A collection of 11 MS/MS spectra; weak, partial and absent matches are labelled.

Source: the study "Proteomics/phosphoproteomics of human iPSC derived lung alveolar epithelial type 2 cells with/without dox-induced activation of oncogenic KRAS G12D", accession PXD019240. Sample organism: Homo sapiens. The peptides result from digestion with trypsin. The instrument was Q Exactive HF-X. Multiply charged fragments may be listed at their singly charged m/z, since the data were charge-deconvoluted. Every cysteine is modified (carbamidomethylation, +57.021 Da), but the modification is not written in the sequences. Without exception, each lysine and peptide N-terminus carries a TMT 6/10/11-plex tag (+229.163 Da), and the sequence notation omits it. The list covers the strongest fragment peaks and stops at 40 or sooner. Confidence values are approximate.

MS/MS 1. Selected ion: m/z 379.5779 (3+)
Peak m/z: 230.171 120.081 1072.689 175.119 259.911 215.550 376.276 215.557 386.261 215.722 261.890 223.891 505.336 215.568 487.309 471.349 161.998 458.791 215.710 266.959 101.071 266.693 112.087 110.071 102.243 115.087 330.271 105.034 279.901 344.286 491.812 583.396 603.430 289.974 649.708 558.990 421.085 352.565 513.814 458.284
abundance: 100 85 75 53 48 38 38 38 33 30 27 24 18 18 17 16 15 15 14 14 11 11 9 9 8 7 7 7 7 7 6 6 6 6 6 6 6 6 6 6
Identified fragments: no assignments
Best match: unassigned
Observed mass: 1135.712 Da

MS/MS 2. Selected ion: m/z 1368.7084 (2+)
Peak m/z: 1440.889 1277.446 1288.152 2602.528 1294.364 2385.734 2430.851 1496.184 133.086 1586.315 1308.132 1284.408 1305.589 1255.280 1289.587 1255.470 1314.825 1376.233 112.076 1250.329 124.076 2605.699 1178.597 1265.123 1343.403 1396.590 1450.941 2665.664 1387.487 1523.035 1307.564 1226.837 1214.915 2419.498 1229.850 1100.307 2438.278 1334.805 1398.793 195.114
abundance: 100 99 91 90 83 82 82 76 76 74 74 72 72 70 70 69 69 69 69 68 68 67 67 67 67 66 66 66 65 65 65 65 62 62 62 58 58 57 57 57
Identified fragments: no assignments
Best match: unidentified
Observed mass: 2735.402 Da

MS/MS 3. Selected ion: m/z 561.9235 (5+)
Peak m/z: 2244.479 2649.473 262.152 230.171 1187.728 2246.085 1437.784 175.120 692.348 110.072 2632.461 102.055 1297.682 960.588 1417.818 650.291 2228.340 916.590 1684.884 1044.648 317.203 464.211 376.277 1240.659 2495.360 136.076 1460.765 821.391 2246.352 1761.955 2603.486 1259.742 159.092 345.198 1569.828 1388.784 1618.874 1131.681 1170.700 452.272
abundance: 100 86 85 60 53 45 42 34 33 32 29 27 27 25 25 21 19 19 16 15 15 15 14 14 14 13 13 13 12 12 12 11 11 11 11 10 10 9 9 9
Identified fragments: 175.12 is y1 +R | 960.59 is y6 | 1187.73 is y8 +AR | 1417.82 is y10 +TE | 1761.96 is y13 +SQE | 345.20 is b1 +D | 916.59 is b4 +ITK | 1044.65 is b5 +Q | 1131.68 is b6 +S | 1259.74 is b7 +Q | 1388.78 is b8 +E | 1618.87 is b10 +TE | 1170.70 is y8-NH3 | 317.20 is a1 | 102.06 is immonium E | 230.17 is whole tag
Best match: DITKQSQETEARPSIMKR (prob. 0.99)
Modifications: only the fixed ones | Molecular formula: C111[13C]12H212N31[15N]3O37S | Mass error: +0.9 ppm | Backbone bonds with an ion: 9 of 17 | Observed mass: 2804.581 Da | Residues whose order the peaks leave open: I2-K4, T9-E10, A11-R12, P13-K17

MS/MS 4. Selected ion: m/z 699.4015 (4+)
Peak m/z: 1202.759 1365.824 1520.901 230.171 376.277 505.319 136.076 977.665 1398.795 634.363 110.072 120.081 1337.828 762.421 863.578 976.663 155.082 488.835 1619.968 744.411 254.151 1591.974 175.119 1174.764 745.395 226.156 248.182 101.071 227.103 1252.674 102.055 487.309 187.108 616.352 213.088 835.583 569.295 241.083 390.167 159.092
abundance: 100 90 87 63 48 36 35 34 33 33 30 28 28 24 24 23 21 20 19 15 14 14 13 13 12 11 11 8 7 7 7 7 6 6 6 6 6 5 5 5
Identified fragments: 376.28 is y1 +K | 505.32 is y2 +E | 634.36 is y3 +E | 762.42 is y4 +Q | 863.58 is b3 +YKL | 976.66 is b4 +L | 488.84 is b4 2+ | 1202.76 is b6 +PE | 1365.82 is b7 +Y | 487.31 is y2-H2O | 616.35 is y3-H2O | 744.41 is y4-H2O | 745.40 is y4-NH3 | 835.58 is a3 | 1174.76 is a6 | 1337.83 is a7 | 155.08 is PG internal | 227.10 is PE internal | 254.15 is PGV internal | 390.17 is PEY internal | 569.30 is PGVLSD internal | 101.07 is immonium Q | 102.06 is immonium E | 136.08 is immonium Y | 230.17 is whole tag
Best match: YKLLPEYPGVLSDVQEEK (prob. 0.90)
Modifications: only the fixed ones | Molecular formula: C121[13C]12H211N24[15N]3O37 | Mass error: -0.1 ppm | Backbone bonds with an ion: 8 of 17 | Observed mass: 2793.577 Da | Residues whose order the peaks leave open: Y1-L3, P5-E6, P8-V14

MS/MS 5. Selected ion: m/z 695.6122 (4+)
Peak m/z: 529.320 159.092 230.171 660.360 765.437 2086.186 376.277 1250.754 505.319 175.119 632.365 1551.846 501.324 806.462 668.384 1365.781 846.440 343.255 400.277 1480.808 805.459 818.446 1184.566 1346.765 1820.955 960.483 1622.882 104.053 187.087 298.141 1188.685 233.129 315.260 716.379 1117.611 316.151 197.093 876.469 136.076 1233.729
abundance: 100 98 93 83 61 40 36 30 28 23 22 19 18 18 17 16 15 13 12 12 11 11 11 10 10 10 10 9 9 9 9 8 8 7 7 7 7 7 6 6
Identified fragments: 376.28 is y1 +K | 1820.96 is y16 | 876.47 is y7-NH3 | 230.17 is whole tag
Best match: DLSNVSNIHSSFATSPTGASNSK (prob. 0.50)
Observed mass: 2778.420 Da

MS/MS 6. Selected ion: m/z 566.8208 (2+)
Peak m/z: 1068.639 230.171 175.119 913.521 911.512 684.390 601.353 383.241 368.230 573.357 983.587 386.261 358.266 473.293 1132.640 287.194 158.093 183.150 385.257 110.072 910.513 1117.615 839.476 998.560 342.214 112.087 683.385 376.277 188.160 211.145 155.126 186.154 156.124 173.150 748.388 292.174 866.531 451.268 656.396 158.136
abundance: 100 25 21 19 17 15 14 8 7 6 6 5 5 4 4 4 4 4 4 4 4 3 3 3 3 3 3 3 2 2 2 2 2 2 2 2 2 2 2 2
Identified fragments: 175.12 is y1 +R | 385.26 is y3 +PL | 287.19 is b1 +G | 386.26 is b2 +V | 473.29 is b3 +S | 601.35 is b4 +Q | 748.39 is b5 +M(ox) | 158.09 is y1-NH3 | 368.23 is y3-NH3 | 683.39 is y6-CH4SO | 684.39 is b5-CH4SO | 358.27 is a2 | 573.36 is a4 | 1132.64 is parent | 112.09 is immonium R-NH3 | 230.17 is whole tag
Best match: GVSQM(ox)PLR (prob. 0.85)
Modifications: oxidation on M5 | Molecular formula: C45[13C]4H86N13[15N]O14S | Mass error: -0.2 ppm | Backbone bonds with an ion: 6 of 7 | Observed mass: 1131.627 Da | Residues whose order the peaks leave open: P6-L7

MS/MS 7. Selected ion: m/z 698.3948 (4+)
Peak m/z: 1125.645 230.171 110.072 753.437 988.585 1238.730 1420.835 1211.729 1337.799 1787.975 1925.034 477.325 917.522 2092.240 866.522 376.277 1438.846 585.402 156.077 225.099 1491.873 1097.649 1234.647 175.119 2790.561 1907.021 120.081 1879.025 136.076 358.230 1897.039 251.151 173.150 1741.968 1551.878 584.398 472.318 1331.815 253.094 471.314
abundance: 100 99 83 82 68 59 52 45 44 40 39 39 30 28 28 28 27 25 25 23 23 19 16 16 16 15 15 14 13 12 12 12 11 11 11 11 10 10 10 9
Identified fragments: no assignments
Best match: unassigned
Observed mass: 2789.550 Da

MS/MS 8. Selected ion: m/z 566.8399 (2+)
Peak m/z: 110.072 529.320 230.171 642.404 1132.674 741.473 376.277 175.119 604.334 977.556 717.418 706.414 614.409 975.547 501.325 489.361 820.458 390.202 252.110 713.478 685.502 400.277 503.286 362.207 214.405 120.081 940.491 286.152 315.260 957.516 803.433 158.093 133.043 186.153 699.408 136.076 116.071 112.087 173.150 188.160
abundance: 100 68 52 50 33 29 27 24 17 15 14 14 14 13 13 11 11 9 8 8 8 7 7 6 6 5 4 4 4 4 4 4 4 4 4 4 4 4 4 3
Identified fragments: 175.12 is y1 +R | 390.20 is b1 +C | 503.29 is b2 +L | 604.33 is b3 +T | 717.42 is b4 +L | 158.09 is y1-NH3 | 286.15 is y2-NH3 | 699.41 is b4-H2O | 362.21 is a1 | 1132.67 is parent | 112.09 is immonium R-NH3 | 133.04 is immonium C(cam) | 230.17 is whole tag
Best match: CLTLLQR (prob. 0.80)
Observed mass: 1131.665 Da

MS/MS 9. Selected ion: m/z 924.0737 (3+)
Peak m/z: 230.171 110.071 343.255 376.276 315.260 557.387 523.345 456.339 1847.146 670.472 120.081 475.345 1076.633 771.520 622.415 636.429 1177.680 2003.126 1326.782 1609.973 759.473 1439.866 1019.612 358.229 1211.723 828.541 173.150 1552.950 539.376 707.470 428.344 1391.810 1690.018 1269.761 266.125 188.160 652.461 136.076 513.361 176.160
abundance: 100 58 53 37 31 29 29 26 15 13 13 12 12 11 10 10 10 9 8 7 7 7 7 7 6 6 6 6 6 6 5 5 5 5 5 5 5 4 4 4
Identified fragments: 343.26 is b1 +L | 315.26 is a1 | 120.08 is immonium F | 136.08 is immonium Y | 230.17 is whole tag
Best match: LNM(ox)DESLEEACTMFELSYQNT (prob. 0.35); else LNMDESLEEACTM(ox)FELSYQNT (prob. 0.10)
Positional isomers that this scan does not fully resolve.
Observed mass: 2769.199 Da

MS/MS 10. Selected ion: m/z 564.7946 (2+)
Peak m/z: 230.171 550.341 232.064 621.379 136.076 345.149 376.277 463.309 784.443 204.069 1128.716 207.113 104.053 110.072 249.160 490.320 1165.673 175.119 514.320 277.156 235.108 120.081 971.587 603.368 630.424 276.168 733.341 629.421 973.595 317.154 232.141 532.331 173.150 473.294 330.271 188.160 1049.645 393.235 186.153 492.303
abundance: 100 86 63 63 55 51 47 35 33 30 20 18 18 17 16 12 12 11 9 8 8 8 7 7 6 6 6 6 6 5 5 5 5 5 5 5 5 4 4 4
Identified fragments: no assignments
Best match: unassigned
Observed mass: 1127.575 Da

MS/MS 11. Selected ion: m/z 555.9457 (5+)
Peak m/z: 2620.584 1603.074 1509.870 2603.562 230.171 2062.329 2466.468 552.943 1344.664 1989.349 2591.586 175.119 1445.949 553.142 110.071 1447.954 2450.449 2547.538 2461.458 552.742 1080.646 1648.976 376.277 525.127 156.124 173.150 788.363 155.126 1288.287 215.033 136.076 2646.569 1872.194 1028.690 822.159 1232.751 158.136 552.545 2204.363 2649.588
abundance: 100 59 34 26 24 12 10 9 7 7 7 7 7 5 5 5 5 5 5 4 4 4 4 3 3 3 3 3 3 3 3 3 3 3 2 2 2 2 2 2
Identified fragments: no assignments
Best match: unassigned
Observed mass: 2774.692 Da